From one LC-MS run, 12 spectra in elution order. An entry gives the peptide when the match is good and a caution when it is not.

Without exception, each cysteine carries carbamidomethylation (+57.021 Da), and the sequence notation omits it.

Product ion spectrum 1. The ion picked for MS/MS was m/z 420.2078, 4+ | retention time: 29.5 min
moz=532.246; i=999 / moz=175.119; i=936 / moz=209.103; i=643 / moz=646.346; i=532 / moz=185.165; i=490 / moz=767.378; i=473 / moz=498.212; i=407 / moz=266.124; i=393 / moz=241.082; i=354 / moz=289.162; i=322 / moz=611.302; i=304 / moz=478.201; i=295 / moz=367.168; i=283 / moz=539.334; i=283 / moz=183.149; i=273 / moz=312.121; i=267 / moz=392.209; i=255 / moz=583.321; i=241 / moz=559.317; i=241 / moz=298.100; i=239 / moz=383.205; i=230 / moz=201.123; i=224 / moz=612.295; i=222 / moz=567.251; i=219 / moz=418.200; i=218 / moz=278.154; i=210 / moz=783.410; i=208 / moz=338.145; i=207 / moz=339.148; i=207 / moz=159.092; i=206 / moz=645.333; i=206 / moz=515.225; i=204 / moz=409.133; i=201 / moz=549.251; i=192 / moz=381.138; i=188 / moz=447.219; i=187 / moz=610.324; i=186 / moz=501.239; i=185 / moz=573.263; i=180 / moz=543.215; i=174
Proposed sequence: AHEASAAWAHSSPTVR (90%)
Modifications: none; Theoretical neutral mass: 1676.8019 Da; Share of listed intensity explained: 32%; Source protein: 2-ketoglutarate semialdehyde dehydrogenase / NADP-dependent aldehyde dehydrogenase (aldH, Q1LD21); Order taken from the database: A1-H2, A4-A6, A7-A9, S12-V15
Fragment matches: 175.119 is y1, 559.317 is y5, 646.346 is y6, 783.410 is y7, 392.209 is y7^2+, 209.103 is b2, 338.145 is b3, 567.251 is b6, 383.205 is y7-18^2+, 478.201 is b5-18, 159.092 is W immonium

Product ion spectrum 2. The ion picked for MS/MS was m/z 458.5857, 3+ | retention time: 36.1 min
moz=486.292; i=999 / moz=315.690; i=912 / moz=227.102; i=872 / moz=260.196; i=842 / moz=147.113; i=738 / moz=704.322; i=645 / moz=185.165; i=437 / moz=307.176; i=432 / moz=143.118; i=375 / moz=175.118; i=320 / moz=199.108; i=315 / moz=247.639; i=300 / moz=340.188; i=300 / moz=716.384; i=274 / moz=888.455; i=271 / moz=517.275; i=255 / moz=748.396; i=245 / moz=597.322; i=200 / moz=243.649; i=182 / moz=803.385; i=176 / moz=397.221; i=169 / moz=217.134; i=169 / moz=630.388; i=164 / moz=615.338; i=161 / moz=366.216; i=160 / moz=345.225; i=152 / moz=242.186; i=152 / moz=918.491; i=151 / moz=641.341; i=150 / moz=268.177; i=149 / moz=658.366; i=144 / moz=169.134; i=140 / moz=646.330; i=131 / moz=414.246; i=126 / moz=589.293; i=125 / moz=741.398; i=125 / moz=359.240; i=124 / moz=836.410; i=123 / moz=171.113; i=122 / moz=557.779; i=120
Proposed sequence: KREPFTEPELK (99%)
Modifications: none; Theoretical neutral mass: 1372.7351 Da; Share of listed intensity explained: 55%; Source protein: Tyrosine-based site-specific recombinase (int, Q1LK88); Order taken from the database: K1-E3, P4-F5, P8-E9
Fragment matches: 147.113 is y1, 260.196 is y2, 486.292 is y4, 243.649 is y4^2+, 615.338 is y5, 716.384 is y6, 414.246 is b3, 658.366 is b5, 888.455 is b7, 557.779 is b9^2+, 242.186 is y2-18, 597.322 is y5-18, 268.177 is b2-17, 397.221 is b3-17, 247.639 is b4-17^2+, 641.341 is b5-17, 741.398 is b6-18, 199.108 is internal-EP-28, 227.102 is internal-EP, 340.188 is internal-PEL
Further peaks fit a co-eluting peptide: LVDDDALR, 2+, precursor 458.74. Ions: 175.118 is y1, 359.240 is y3, 589.293 is y5, 704.322 is y6, 803.385 is y7

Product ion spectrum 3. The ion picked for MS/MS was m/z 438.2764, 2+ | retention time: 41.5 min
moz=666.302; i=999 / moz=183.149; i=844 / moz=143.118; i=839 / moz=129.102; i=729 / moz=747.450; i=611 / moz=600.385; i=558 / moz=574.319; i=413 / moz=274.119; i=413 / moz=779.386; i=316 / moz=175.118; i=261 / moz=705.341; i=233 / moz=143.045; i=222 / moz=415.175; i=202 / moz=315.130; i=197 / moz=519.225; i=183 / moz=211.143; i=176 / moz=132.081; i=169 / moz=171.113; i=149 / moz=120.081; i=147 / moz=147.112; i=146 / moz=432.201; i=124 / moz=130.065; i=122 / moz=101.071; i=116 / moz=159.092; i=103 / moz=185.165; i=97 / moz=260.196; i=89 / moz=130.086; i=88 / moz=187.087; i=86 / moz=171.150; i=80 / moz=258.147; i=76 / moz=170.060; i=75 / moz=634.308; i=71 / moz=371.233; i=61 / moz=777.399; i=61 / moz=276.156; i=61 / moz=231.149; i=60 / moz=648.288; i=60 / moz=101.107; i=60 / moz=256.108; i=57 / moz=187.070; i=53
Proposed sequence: KFGAALIR (90%)
Modifications: none; Theoretical neutral mass: 874.5389 Da; Share of listed intensity explained: 17%; Source protein: Two component transcriptional regulator, winged helix family (Rmet_5798, Q1LB19); Order taken from the database: G3-I7
Fragment matches: 175.118 is y1, 600.385 is y6, 747.450 is y7, 101.107 is a1, 120.081 is F immonium

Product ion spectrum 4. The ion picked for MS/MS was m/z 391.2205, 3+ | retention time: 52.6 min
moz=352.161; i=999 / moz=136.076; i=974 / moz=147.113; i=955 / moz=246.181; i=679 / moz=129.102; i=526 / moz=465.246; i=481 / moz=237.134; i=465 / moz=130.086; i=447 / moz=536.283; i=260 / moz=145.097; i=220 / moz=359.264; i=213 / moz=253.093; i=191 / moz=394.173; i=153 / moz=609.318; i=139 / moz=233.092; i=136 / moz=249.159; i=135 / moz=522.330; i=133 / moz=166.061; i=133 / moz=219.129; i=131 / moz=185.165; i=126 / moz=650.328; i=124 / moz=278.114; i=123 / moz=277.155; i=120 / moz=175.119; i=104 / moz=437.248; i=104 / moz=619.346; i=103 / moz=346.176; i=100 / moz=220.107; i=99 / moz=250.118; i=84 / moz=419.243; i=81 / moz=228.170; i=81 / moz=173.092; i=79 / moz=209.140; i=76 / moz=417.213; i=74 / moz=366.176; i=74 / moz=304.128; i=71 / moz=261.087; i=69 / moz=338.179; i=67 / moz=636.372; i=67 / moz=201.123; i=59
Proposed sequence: VHDIANYIVK (99%)
Modifications: none; Theoretical neutral mass: 1170.6397 Da; Share of listed intensity explained: 80%; Source protein: ATPase, AAA family (Rmet_0986, Q1LPQ4); Order taken from the database: V1-H2
Fragment matches: 147.113 is y1, 246.181 is y2, 359.264 is y3, 522.330 is y4, 636.372 is y5, 237.134 is b2, 352.161 is b3, 465.246 is b4, 536.283 is b5, 650.328 is b6, 129.102 is y1-18, 130.086 is y1-17, 228.170 is y2-18, 619.346 is y5-17, 209.140 is a2, 437.248 is a4, 249.159 is internal-YI-28, 250.118 is internal-NY-28, 253.093 is internal-HD, 277.155 is internal-YI, 278.114 is internal-NY, 366.176 is internal-HDI, 136.076 is Y immonium

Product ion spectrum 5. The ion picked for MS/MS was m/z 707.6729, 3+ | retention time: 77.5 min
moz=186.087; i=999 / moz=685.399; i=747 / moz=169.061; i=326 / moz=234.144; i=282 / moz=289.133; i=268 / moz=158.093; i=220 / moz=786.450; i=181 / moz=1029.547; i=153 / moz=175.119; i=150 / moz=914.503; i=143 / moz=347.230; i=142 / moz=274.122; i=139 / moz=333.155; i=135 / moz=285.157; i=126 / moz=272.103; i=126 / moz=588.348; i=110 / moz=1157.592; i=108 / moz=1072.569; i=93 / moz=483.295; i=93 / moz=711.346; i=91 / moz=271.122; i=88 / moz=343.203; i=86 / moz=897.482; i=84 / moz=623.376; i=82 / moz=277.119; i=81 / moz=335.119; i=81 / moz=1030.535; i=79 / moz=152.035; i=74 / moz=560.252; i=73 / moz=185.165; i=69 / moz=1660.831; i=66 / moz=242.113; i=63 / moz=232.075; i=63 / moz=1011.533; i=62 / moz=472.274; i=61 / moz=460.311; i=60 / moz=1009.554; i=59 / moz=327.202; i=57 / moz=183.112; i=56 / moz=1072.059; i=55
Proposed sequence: NAFESLCAAQDQTPSQVVR (99%)
Modifications: only the fixed ones; Theoretical neutral mass: 2119.9957 Da; Share of listed intensity explained: 61%; Source protein: Transcriptional regulator CopG family (Rmet_4665, Q1LE99); Order taken from the database: N1-A2, E4-A9, Q10-D11, S15-V18
Fragment matches: 175.119 is y1, 588.348 is y5, 685.399 is y6, 343.203 is y6^2+, 786.450 is y7, 914.503 is y8, 1157.592 is y10, 186.087 is b2, 333.155 is b3, 897.482 is y8-17, 1011.533 is y9-18, 169.061 is b2-17, 158.093 is a2, 232.075 is internal-CA, 274.122 is internal-LC, 277.119 is internal-FE, 327.202 is internal-QVV

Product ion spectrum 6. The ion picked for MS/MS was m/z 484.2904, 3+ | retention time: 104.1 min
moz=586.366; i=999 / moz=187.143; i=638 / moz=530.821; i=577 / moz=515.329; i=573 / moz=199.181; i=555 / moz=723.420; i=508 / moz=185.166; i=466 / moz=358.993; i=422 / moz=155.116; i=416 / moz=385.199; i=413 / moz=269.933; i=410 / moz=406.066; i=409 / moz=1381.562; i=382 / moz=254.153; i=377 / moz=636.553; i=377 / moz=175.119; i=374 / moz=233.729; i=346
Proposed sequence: M[Oxidation]LLQLLHAGVLAR (90%)
Modifications: oxidation on M1; Theoretical neutral mass: 1449.8490 Da; Share of listed intensity explained: 37%; Source protein: L,D-carboxypeptidase A (ldcA, Q1LN19); Order taken from the database: M1-L6, G9-A12
Fragment matches: 175.119 is y1, 515.329 is y5, 586.366 is y6, 723.420 is y7, 530.821 is y10-17^2+

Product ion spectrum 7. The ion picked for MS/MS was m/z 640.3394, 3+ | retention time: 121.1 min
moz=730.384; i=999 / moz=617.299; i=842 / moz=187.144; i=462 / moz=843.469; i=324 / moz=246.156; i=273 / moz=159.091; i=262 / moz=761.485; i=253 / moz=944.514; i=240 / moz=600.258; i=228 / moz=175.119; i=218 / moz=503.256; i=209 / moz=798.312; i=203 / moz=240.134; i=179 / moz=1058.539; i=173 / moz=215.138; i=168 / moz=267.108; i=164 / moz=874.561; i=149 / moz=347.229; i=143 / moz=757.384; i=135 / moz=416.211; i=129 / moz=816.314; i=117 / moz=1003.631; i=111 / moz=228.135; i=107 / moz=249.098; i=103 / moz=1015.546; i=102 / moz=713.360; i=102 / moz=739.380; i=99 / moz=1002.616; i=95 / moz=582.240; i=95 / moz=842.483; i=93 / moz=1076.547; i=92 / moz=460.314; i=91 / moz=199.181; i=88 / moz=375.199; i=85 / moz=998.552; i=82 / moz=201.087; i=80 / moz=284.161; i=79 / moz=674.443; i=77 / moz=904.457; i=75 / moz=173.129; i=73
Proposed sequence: EKLAWEFATILNQEAR (99%)
Modifications: none; Theoretical neutral mass: 1917.9949 Da; Share of listed intensity explained: 69%; Source protein: 5-methyltetrahydropteroyltriglutamate-homocysteine methyltransferase (metE, Q1LD42); Order taken from the database: E1-A4, W5-E6
Fragment matches: 175.119 is y1, 246.156 is y2, 375.199 is y3, 503.256 is y4, 617.299 is y5, 730.384 is y6, 843.469 is y7, 944.514 is y8, 1015.546 is y9, 739.380 is y12^2+, 757.384 is b6, 904.457 is b7, 1076.547 is b9, 713.360 is y6-17, 240.134 is b2-18, 1058.539 is b9-18, 187.144 is internal-TI-28, 201.087 is internal-EA, 215.138 is internal-TI, 228.135 is internal-LN, 159.091 is W immonium
Further peaks fit a co-eluting peptide: EHFDANTVQLSTLLSIK, 3+, precursor 639.34. Ions: 267.108 is b2, 347.229 is y3, 460.314 is y4, 674.443 is y6, 874.561 is y8, 1002.616 is y9

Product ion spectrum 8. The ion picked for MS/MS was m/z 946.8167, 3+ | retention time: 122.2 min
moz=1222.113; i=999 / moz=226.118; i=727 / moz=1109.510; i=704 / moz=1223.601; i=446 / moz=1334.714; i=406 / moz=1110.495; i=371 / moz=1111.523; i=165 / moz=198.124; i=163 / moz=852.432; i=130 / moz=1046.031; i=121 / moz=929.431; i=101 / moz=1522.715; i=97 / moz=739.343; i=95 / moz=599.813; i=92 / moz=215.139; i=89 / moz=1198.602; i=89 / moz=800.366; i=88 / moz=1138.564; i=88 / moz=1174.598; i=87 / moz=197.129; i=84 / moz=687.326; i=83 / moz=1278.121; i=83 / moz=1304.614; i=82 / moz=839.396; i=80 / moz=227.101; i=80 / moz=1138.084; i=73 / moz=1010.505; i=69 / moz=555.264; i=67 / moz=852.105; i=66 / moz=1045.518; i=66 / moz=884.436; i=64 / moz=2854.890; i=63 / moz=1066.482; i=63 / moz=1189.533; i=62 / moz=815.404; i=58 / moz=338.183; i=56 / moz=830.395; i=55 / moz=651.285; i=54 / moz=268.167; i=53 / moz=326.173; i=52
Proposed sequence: GLPQPAGQWLIRPVTDPCLSAMSSTR (90%)
Modifications: only the fixed ones; Theoretical neutral mass: 2837.4317 Da; Share of listed intensity explained: 47%; Source protein: Esterase/lipase/thioesterase (llpE, Q1LDP6); Order taken from the database: G1-P3, P5-A6, G7-Q8, W9-I11, R12-D16, P17-C18, S20-R26
Fragment matches: 739.343 is y7, 852.432 is y8, 1109.510 is y10, 555.264 is y10^2+, 839.396 is y15^2+, 1045.518 is y18^2+, 1138.084 is y20^2+, 1222.113 is y22^2+, 268.167 is b3, 830.395 is y15-18^2+, 226.118 is internal-PAG

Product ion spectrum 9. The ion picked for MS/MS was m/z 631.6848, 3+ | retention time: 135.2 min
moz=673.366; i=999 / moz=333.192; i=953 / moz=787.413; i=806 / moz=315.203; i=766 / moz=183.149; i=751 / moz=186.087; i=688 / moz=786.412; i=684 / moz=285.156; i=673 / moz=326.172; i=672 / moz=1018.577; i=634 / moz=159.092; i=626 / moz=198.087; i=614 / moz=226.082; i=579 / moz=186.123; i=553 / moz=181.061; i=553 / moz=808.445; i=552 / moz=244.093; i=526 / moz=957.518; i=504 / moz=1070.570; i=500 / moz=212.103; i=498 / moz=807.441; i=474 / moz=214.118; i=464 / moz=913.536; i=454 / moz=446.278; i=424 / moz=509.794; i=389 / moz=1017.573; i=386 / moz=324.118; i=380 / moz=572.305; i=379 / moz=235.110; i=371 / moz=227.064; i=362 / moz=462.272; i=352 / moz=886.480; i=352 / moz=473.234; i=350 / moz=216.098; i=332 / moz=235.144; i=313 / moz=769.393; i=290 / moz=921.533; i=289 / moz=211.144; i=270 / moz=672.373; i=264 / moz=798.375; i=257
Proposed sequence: VYFTVLGAEPETAAAILK (60%)
Fragment matches: 913.536 is y9, 807.441 is y16-17^2+, 235.144 is a2

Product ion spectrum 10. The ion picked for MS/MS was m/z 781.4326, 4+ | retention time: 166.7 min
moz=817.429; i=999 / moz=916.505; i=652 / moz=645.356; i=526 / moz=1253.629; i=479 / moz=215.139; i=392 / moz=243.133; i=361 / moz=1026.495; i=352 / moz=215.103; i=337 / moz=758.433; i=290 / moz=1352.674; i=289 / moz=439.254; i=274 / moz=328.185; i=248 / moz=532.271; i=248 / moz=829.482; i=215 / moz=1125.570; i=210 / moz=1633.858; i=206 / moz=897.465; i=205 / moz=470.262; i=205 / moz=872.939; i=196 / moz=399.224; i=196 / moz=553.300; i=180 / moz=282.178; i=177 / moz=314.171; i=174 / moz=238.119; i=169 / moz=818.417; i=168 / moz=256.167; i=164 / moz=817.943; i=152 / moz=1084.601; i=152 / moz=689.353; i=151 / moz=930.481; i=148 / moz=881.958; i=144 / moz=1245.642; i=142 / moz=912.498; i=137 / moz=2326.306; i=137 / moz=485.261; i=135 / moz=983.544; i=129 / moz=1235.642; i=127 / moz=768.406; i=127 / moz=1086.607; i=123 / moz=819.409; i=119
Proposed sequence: ELLTQFGTLNAAVKPLLDNPASAILEIDR (90%)
Modifications: none; Theoretical neutral mass: 3121.7023 Da; Share of listed intensity explained: 35%; Source protein: Aspartate-semialdehyde dehydrogenase (asd, Q1LKH8); Order taken from the database: E1-L2, L3-N19, P20-A21, E26-R29
Fragment matches: 532.271 is y4, 645.356 is y5, 758.433 is y6, 829.482 is y7, 916.505 is y8, 1084.601 is y10, 243.133 is b2, 314.171 is y5-18^2+, 439.254 is b4-18, 215.139 is a2, 553.300 is internal-PLLDN
Further peaks fit a co-eluting peptide: DVLAALEPALVQVEEAAHSLNR, 3+, precursor 782.42. Ions: 215.103 is b2, 328.185 is b3, 399.224 is b4, 470.262 is b5, 768.406 is y7, 1026.495 is y9, 1633.858 is y15

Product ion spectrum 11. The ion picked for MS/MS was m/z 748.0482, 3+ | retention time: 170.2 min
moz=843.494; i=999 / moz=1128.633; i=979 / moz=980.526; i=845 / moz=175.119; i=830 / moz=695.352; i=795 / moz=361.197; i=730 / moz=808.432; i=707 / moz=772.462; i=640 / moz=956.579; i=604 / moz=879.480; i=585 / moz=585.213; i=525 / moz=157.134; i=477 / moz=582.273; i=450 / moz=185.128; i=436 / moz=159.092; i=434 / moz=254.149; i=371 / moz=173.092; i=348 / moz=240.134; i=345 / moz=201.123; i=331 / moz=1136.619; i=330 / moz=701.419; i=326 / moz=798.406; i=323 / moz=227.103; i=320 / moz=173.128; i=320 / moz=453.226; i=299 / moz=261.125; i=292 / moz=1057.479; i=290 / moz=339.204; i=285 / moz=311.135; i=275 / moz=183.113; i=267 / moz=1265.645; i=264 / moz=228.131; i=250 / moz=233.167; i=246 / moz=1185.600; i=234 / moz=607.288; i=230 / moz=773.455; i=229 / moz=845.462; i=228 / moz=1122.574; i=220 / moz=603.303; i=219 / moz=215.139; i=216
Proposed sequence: ASIYNAM[Oxidation]PLEGVTALIEFMR (90%)
Modifications: oxidation on M7; Theoretical neutral mass: 2241.1174 Da; Share of listed intensity explained: 32%; Source protein: Phosphoserine aminotransferase (serC, Q1LQH5); Order taken from the database: A1-L9, G11-V12, F18-M19
Fragment matches: 175.119 is y1, 453.226 is y3, 582.273 is y4, 695.352 is y5, 808.432 is y6, 879.480 is y7, 980.526 is y8, 1136.619 is y10, 1265.645 is y11, 254.149 is b3-18

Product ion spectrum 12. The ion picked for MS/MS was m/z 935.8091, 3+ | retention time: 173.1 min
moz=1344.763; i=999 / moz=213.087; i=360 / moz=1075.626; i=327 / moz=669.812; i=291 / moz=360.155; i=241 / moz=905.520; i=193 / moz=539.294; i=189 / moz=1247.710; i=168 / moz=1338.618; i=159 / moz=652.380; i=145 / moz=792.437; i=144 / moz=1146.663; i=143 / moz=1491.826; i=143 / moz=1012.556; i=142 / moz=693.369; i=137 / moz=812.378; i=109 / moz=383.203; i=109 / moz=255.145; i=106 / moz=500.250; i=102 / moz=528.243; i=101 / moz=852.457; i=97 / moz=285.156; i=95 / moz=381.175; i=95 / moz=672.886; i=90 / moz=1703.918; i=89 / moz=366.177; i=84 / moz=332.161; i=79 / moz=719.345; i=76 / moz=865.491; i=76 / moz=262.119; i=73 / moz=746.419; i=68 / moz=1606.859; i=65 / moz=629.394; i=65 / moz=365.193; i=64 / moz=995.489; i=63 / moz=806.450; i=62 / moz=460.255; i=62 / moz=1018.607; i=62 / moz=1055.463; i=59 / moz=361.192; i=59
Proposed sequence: SPVDAVTHSTIDDVADAVFNVLGVQVH (90%)
Modifications: none; Theoretical neutral mass: 2804.3981 Da; Share of listed intensity explained: 32%; Source protein: Integrase (Rmet_2363, Q1LKT6); Order taken from the database: S1-T10, I11-D13, A15-D16, A17-V18, N20-V21, G23-V24, V26-H27
Fragment matches: 255.145 is y2, 383.203 is y3, 539.294 is y5, 652.380 is y6, 865.491 is y8, 1012.556 is y9, 995.489 is b10, 1338.618 is b13, 669.812 is b13^2+, 719.345 is b14^2+, 812.378 is b16^2+, 365.193 is y3-18, 366.177 is y3-17, 381.175 is b4-18, 285.156 is internal-GVQ, 460.255 is internal-VFNV

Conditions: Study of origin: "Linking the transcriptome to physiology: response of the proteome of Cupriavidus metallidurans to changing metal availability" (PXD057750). Sample: Cupriavidus metallidurans CH34. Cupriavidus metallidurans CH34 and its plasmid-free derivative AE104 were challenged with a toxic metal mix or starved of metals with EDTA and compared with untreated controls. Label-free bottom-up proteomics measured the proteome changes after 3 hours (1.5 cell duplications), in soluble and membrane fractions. Conditions of this sample: medium: Tris-buffered mineral salt medium with sodium gluconate. The digestion used trypsin. The spectra come from Orbitrap Exploris 480, and fragmentation was by HCD.